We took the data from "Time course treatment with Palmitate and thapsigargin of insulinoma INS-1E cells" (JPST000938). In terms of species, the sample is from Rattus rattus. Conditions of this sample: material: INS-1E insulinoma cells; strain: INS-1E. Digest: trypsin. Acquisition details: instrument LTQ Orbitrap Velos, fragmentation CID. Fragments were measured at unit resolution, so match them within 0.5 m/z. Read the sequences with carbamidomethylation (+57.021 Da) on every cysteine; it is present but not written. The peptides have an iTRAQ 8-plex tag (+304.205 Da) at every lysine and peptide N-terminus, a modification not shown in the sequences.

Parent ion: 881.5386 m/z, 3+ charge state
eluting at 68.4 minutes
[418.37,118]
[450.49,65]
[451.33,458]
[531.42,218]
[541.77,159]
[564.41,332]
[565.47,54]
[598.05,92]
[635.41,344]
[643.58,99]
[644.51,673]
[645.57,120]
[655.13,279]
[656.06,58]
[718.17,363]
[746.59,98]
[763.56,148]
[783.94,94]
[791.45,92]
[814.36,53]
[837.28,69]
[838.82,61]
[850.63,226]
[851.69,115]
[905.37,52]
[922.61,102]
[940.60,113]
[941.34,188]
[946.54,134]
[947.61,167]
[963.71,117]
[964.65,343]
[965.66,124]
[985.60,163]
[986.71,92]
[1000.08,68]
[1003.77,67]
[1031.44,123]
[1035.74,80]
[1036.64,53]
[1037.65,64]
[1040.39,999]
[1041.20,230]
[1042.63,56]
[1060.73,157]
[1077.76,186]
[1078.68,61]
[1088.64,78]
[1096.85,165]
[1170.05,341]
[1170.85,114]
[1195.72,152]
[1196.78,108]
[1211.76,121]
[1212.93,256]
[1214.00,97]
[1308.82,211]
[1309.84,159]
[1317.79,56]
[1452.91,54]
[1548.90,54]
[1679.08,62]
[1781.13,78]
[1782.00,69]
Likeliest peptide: LLLPEDPLISGLLNSQALK [0.99]
Mods: only the fixed ones; Elemental formula: C107[13C]14H208N28[15N]2O34; Calculated mass: 2641.5880 Da; Error: +2.3 ppm; Explained intensity: 70%; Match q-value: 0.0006; Protein: Fatty acid synthase (Fasn, P12785); Precursor neutral mass: 2641.594 Da; Order taken from the database: P4-D6, P7-L8, S10-G11
Ion assignments:
418.37: b1
451.33: y1
531.42: b2
564.41: y2
565.47: y2 M+1
635.41: y3
644.51: b3
645.57: b3 M+1
655.13: b9^2
718.17: b11-H2O^2
746.59: y4-NH3
763.56: y4
783.94: b12^2
850.63: y5
851.69: y5 M+1
940.60: b15^2
946.54: y6-H2O
947.61: y6-NH3
964.65: y6
965.66: y6 M+1
985.60: b6
986.71: b6 M+1
1000.08: y16^2
1040.39: b17^2
1060.73: y7-NH3
1077.76: y7
1078.68: y7 M+1
1096.85: b18^2
1195.72: b8
1196.78: b8 M+1
1308.82: b9
1309.84: b9 M+1
1317.79: y10-NH3
1452.91: b11
1679.08: b13